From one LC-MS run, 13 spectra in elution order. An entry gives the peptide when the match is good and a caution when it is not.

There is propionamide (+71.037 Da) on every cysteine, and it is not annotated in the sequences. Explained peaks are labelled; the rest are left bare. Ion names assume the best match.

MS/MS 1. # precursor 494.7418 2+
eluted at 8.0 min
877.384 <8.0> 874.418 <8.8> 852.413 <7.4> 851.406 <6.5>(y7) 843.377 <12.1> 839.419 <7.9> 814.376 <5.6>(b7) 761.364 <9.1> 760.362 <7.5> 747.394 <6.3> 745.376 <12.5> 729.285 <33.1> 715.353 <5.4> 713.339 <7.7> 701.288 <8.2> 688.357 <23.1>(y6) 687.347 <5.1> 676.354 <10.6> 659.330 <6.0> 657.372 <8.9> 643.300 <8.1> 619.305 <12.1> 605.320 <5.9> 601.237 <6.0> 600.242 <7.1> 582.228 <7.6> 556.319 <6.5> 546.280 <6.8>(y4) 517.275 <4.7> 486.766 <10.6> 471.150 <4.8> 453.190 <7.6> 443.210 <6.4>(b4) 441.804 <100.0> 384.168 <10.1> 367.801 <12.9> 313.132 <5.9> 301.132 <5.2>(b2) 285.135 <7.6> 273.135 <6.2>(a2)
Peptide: HYAAWQGR
Reliability: 0.60
Precursor neutral mass: 987.469 Da

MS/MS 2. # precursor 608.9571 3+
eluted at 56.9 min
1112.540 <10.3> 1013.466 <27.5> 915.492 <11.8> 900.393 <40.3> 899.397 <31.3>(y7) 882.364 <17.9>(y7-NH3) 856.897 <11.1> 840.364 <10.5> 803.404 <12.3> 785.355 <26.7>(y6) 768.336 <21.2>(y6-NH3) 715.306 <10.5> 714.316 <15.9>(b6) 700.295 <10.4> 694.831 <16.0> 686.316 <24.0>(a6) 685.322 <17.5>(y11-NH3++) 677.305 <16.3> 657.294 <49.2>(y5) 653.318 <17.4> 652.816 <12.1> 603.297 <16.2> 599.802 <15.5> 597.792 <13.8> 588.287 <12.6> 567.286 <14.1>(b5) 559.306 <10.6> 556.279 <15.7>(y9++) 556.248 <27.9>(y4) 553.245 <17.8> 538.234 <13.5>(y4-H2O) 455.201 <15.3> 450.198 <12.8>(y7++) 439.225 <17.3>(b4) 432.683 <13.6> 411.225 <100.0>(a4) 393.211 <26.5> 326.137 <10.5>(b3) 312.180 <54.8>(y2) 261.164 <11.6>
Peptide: ID(-18.01)DLQM(+15.99)VLNQTEDHR
Reliability: 0.45
Could also be: IDD(-18.01)LQM(+15.99)VLNQTEDHR (0.45)
These differ only in where the modification sits.
Protein: V-type proton ATPase 116 kDa subunit a 1 (ATP6V0A1, Q93050) | Residues: 265-279 | Precursor neutral mass: 1823.849 Da

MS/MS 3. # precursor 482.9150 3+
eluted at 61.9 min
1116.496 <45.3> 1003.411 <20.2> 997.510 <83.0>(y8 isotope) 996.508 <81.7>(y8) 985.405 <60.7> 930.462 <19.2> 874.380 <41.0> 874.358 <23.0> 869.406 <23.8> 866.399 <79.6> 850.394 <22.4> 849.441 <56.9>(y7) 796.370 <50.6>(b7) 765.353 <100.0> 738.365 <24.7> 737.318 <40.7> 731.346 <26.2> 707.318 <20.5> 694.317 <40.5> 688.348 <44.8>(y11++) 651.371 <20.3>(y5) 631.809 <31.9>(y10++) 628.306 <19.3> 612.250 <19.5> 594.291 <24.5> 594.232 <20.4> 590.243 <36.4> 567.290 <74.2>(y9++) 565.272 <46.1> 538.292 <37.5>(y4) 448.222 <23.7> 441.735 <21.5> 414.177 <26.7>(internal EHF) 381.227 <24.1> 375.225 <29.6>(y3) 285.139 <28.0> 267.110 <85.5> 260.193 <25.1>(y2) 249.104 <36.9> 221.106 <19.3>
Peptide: ALEHFT(-18.01)DLYDIK
Reliability: 0.55
Could also be: ALEHFTD(-18.01)LYDIK (0.35)
These differ only in where the modification sits.
Protein: Clathrin heavy chain 1 (CLTC, Q00610) | Residues: 626-637 | Precursor neutral mass: 1445.723 Da

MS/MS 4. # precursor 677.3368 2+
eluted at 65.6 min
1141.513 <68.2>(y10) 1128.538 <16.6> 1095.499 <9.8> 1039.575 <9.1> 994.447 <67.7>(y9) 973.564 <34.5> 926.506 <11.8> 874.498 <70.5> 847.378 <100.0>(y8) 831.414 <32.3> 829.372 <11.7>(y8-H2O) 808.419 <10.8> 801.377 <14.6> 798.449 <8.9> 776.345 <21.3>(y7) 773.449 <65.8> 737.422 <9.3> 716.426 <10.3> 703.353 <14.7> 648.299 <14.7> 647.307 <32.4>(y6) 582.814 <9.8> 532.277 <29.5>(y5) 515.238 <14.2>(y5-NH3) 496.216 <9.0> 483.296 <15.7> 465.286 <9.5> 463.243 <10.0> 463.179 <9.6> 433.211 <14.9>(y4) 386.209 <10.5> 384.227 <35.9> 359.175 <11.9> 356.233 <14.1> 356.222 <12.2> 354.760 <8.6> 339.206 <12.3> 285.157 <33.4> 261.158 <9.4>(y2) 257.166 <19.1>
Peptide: LVFFAEDVGS(+27.99)NK
Reliability: 0.85
Modified residues: formylation on S10 | Calculated monoisotopic mass: 1352.6612 Da | Share of listed intensity explained: 40% | Protein: Amyloid-beta precursor protein (APP, P05067) | Residues: 688-699 | Precursor neutral mass: 1352.659 Da | Stretches of unproven order: L1-V2, G9-S10, N11-K12

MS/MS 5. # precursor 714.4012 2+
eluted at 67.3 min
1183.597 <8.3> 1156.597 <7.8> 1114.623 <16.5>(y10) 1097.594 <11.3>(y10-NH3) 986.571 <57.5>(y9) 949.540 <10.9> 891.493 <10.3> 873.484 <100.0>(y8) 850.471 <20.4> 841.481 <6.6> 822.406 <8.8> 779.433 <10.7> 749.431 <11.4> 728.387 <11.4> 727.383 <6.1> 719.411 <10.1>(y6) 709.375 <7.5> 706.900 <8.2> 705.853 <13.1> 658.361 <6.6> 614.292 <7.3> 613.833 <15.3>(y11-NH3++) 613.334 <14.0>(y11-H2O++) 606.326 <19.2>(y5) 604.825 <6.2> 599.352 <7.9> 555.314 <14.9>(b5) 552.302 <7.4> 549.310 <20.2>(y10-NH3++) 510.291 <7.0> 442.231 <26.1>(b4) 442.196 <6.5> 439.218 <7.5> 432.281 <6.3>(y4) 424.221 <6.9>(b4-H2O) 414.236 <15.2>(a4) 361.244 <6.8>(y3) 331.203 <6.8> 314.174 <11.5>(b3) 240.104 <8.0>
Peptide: LAEQIAT(-18.01)LCATLK
Reliability: 0.90
Modified residues: dehydration on T7 | Calculated monoisotopic mass: 1426.7854 Da | Share of listed intensity explained: 62% | Protein: Syntaxin-binding protein 1 (STXBP1, P61764) | Residues: 172-184 | Precursor neutral mass: 1426.788 Da | Stretches of unproven order: L1-E3, A6-T7, T11-K13

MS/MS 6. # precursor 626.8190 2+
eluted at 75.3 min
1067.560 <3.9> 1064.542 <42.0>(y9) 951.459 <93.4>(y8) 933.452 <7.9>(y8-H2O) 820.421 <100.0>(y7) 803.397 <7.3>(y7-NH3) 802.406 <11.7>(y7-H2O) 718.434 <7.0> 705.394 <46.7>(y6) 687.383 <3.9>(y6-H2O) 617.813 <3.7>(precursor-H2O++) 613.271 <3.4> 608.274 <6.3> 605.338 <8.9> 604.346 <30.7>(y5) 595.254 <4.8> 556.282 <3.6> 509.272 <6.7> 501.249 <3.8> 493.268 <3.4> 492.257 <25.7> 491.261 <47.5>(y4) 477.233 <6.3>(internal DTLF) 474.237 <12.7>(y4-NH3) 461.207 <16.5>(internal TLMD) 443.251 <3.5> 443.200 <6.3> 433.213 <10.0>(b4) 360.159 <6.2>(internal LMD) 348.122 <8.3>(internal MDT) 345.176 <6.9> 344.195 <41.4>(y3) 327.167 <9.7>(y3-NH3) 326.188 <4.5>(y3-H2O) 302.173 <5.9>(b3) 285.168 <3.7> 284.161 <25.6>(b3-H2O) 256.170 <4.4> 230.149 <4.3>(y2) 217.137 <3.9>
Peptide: STLMDTLFNT(-18.01)K
Reliability: 0.90
Modified residues: dehydration on T10 | Calculated monoisotopic mass: 1251.6169 Da | Share of listed intensity explained: 84% | Precursor neutral mass: 1251.623 Da | Stretches of unproven order: S1-T2, T10-K11

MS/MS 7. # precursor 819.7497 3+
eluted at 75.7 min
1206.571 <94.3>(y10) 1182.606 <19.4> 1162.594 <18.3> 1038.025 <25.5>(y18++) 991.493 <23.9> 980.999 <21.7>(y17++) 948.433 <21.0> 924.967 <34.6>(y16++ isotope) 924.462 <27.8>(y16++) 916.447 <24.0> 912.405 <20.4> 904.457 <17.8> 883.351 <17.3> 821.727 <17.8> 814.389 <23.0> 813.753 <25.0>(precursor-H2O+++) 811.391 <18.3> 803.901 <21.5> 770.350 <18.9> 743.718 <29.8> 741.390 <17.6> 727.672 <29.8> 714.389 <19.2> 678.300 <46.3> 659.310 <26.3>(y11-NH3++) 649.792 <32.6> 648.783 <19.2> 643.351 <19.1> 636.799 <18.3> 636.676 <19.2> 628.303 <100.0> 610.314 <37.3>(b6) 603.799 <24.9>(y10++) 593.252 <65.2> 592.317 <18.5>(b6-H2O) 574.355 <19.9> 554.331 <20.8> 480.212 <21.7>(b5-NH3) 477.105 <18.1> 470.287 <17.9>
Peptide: LN(-17.03)ATNIELATVQPGQNFHMFTK
Reliability: 0.30
Could also be: LNATN(-17.03)IELATVQPGQNFHMFTK (0.05)
These differ only in where the modification sits.
Precursor neutral mass: 2456.227 Da

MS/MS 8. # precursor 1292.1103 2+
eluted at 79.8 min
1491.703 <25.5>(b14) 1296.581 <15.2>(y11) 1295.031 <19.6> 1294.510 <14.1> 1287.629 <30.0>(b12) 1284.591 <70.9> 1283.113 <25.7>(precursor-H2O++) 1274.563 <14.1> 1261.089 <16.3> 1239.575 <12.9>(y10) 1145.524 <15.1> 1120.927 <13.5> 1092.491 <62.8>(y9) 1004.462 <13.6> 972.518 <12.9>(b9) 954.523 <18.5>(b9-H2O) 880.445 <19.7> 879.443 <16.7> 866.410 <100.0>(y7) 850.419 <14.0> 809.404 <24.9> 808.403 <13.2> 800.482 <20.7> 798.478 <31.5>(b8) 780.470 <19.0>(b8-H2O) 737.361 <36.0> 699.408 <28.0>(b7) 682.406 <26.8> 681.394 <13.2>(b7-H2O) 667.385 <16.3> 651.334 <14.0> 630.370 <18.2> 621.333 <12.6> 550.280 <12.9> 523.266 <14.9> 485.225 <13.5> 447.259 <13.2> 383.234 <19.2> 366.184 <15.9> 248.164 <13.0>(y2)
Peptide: LGQSVTLVCDAEGFPEPTM(+15.99)SWTK
Reliability: 0.80
Precursor neutral mass: 2582.206 Da

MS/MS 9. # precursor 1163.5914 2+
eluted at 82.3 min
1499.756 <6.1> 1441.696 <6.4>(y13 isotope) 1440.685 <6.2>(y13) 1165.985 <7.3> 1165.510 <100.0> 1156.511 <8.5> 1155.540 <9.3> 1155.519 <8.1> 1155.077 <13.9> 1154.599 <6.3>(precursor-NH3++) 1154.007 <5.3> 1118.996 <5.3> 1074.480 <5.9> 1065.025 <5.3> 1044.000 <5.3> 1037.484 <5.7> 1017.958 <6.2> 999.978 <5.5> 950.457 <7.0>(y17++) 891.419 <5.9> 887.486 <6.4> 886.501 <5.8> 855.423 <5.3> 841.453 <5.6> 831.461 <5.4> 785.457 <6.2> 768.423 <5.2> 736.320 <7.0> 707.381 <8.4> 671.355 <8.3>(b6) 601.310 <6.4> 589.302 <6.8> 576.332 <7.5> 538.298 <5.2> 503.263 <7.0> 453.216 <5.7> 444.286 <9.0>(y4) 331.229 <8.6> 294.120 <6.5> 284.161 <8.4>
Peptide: VVLNMNLTPTQGSYTFDPVTK via the M+1 peak
Reliability: 0.30
Could also be: VVLNMNLTPTQ(+0.98)GSYTFDPVTK (0.10)
A deamidated peptide is hard to tell from a heavier isotope of the unmodified one.
Precursor neutral mass: 2325.168 Da (M+1 peak)

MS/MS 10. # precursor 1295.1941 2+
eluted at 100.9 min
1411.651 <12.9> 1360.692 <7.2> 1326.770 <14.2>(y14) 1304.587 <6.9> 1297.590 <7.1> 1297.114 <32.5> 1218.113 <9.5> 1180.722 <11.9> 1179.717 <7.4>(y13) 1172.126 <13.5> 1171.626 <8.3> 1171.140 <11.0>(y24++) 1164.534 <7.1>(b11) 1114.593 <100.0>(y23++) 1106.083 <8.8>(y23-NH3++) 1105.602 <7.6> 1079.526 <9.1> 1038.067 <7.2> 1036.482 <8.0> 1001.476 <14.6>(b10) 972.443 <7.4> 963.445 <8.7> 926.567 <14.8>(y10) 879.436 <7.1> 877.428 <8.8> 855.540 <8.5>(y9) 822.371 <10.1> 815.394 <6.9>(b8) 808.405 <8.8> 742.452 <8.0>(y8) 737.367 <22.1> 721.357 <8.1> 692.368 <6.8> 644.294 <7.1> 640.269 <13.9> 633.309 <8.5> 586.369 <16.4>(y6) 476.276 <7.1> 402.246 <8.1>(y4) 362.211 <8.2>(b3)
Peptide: TFIPGQGNN(+0.98)AYVFPGVALGVIAGGIR
Reliability: 0.50
Could also be: TFIPGQGN(+0.98)NAYVFPGVALGVIAGGIR (0.30); TFIPGQ(+0.98)GNNAYVFPGVALGVIAGGIR (0.05)
These differ only in where the modification sits.
Protein: NADP-dependent malic enzyme, mitochondrial (ME3, Q16798) | Residues: 481-506 | Precursor neutral mass: 2588.374 Da

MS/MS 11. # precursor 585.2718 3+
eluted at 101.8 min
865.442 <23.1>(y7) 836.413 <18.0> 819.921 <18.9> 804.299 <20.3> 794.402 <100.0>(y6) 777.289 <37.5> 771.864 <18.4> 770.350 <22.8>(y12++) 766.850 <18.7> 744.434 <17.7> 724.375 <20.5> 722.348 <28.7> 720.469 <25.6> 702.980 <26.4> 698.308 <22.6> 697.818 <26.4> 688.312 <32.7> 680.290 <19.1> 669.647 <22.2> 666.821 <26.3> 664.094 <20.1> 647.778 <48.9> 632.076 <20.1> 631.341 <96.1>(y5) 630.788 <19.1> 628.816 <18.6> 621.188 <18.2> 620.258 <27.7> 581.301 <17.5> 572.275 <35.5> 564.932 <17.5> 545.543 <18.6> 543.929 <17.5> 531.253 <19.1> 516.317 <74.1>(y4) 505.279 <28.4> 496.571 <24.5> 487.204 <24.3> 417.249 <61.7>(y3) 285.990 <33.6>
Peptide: ITFVDFIAYDVLER with an iron(III) ion in place of three protons (+52.911 Da) (unlocalised)
Reliability: 0.40
Precursor neutral mass: 1752.794 Da

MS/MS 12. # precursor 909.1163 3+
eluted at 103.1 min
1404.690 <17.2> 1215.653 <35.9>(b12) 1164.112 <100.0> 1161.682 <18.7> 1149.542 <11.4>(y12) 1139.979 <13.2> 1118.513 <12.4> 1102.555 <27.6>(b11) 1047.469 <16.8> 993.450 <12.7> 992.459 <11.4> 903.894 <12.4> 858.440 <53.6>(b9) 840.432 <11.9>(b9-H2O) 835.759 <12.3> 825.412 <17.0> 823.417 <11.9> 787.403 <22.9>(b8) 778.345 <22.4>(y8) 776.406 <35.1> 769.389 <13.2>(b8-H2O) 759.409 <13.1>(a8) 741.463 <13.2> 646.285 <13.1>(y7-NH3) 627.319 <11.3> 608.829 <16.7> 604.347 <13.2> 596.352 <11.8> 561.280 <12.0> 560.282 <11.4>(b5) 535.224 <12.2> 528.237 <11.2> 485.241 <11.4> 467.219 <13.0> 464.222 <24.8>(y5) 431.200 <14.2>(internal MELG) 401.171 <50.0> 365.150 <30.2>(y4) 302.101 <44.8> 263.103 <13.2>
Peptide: VSMELGGLAPFIVFDSANVDQAVAGAM(+15.99)
Reliability: 0.90
Modified residues: oxidation on M27 | Calculated monoisotopic mass: 2724.3139 Da | Share of listed intensity explained: 37% | Protein: Succinate-semialdehyde dehydrogenase, mitochondrial (ALDH5A1, P51649) | Residues: 303-329 | Precursor neutral mass: 2724.327 Da | Termini: one end was not made by the enzyme | Stretches of unproven order: V1-L5, G6-L8, P10-F11, V13-D15, S16-V19, D20-A22, A24-M27

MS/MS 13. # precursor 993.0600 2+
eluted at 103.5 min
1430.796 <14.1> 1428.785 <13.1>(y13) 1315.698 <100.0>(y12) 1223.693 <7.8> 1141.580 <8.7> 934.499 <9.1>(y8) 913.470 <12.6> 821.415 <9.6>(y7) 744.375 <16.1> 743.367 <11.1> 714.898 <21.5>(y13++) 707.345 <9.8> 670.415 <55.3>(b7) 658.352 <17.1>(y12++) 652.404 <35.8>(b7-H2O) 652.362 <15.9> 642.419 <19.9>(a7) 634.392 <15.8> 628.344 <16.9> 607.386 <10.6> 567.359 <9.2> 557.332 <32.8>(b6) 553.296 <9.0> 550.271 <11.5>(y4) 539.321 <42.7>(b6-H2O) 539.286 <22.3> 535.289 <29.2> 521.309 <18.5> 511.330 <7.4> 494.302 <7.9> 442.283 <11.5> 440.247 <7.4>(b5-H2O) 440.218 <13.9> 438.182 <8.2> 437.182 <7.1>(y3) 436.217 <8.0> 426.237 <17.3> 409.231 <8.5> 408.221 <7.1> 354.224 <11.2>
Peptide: LGSLSVLPGNIISALLM(+15.99)DR
Reliability: 0.90
Modified residues: oxidation on M17 | Calculated monoisotopic mass: 1984.1027 Da | Share of listed intensity explained: 54% | Protein: Synaptic vesicle glycoprotein 2B (SV2B, Q7L1I2) | Residues: 544-562 | Precursor neutral mass: 1984.105 Da | Termini: one end was not made by the enzyme | Stretches of unproven order: L1-V6, P8-I11, S13-L15, M17-R19

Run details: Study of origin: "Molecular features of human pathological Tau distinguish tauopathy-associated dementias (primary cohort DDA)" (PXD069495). The sample comes from Homo sapiens. Digest: trypsin. Instrument used: timsTOF Pro.